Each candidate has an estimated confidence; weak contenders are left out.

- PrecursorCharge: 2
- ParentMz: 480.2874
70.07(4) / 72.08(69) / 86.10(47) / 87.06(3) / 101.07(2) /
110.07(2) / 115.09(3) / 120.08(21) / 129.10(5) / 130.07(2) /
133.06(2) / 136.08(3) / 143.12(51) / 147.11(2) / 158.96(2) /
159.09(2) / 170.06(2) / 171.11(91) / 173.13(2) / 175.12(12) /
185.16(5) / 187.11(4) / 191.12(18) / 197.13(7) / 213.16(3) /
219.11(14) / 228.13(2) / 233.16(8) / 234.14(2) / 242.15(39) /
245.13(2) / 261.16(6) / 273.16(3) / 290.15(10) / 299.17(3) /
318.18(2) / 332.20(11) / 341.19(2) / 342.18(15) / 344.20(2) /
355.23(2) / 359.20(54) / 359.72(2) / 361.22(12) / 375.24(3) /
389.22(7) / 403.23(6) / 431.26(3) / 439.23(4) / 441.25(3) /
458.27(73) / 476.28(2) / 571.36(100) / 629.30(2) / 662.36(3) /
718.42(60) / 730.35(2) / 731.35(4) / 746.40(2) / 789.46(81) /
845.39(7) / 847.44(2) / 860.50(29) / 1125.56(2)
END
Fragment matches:
* 175.12 = y1
* 359.20 = y3
* 458.27 = y4
* 571.36 = y5
* 718.42 = y6
* 359.72 = y6(2+)
* 789.46 = y7
* 860.50 = y8
* 171.11 = b2
* 242.15 = b3
* 389.22 = b4
* 245.13 = y2-17
* 341.19 = y3-18
* 342.18 = y3-17
* 441.25 = y4-17
* 143.12 = a2
* 361.22 = a4
* 185.16 = IV-28 internal
* 191.12 = AF-28 internal
* 197.13 = VP internal
* 213.16 = IV internal
* 219.11 = AF internal
* 233.16 = FI-28 internal
* 261.16 = FI internal
* 290.15 = AAF internal
* 332.20 = AFI internal
* 403.23 = AAFI internal
* 431.26 = AFIV internal
* 70.07 = immonium P
* 72.08 = immonium V
* 86.10 = immonium L/I
* 120.08 = immonium F
Top hit: VAAFIVPSR - 99%
Elemental formula: C45H74N12O11
Error: +0.3 ppm
Matched intensity: 91%
Bond coverage: 7 of 8
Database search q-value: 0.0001
From protein: Uncharacterized protein (NVIE_029170, A0A060HPY9)
Measured neutral mass: 958.560 Da
Residues the ladder does not order: P7-S8

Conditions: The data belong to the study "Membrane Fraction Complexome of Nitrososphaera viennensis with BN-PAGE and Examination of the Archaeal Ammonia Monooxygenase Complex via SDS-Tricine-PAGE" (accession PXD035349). The sample analysed here came from Nitrososphaera viennensis EN76. Experimental condition: strain: EN76; material: membrane fraction; medium: freshwater medium with ammonium chloride and pyruvate; setting: continuous bioreactor culture; extract: n-dodecyl-beta-D-maltoside solubilised membrane proteins, gel bands. Cleaved with trypsin. The instrument in this experiment was Q Exactive HF. Processing: isotope clusters collapsed and converted to charge 1; other peaks left as measured.